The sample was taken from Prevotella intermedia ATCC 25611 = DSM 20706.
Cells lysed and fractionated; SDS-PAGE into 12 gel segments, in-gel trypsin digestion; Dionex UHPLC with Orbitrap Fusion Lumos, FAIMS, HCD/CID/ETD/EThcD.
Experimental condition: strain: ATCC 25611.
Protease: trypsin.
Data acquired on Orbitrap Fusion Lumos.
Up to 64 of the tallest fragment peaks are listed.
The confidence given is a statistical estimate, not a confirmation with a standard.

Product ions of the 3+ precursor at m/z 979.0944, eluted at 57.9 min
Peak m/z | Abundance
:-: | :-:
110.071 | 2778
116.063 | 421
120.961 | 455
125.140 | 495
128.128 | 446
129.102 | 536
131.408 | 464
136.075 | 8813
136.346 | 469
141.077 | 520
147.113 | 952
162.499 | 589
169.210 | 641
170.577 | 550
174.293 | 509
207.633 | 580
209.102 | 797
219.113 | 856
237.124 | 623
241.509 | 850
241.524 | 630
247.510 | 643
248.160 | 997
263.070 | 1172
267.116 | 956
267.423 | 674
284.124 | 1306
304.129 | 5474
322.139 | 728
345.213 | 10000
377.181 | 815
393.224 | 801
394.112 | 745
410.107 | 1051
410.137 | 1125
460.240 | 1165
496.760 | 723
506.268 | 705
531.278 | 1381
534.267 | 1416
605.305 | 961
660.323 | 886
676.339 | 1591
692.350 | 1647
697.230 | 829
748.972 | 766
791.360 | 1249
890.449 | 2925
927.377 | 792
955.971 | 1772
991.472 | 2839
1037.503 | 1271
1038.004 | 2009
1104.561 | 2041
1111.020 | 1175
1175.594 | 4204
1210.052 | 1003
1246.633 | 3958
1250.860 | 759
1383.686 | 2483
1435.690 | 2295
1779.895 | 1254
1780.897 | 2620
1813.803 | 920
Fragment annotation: 147.113 -> y1, 248.160 -> y2, 345.213 -> y3, 460.240 -> y4, 531.278 -> y5, 660.323 -> y6, 791.360 -> y7, 991.472 -> y9, 1104.561 -> y10, 1175.594 -> y11, 1246.633 -> y12, 1383.686 -> y13, 692.350 -> y13^2+, 1779.895 -> y17, 890.449 -> y17^2+, 955.971 -> y18^2+, 1037.503 -> y19^2+, 1111.020 -> y20^2+, 322.139 -> b3, 129.102 -> y1-H2O, 304.129 -> b3-H2O, 697.230 -> b6-H2O, 209.102 -> internal-HA, 263.070 -> internal-DM[Oxidation], 284.124 -> internal-PDA, 393.224 -> internal-ALHA, 394.112 -> internal-MDM[Oxidation], 410.107 -> internal-DM[Oxidation]M[Oxidation], 410.137 -> internal-YMD, 534.267 -> internal-PDALH, 605.305 -> internal-PDALHA, 110.071 -> H immonium, 136.075 -> Y immonium, 1038.004 -> y19^2+ isotope, 1780.897 -> y17 isotope
Top hit: GTYMDM[Oxidation]M[Oxidation]YMPDALHAAISLMEADPTK
Assignment confidence: 0.60
Alternatives: GTYM[Oxidation]DMM[Oxidation]YMPDALHAAISLMEADPTK 0.40
The peaks do not settle the modification site.
Measured neutral mass: 2934.261 Da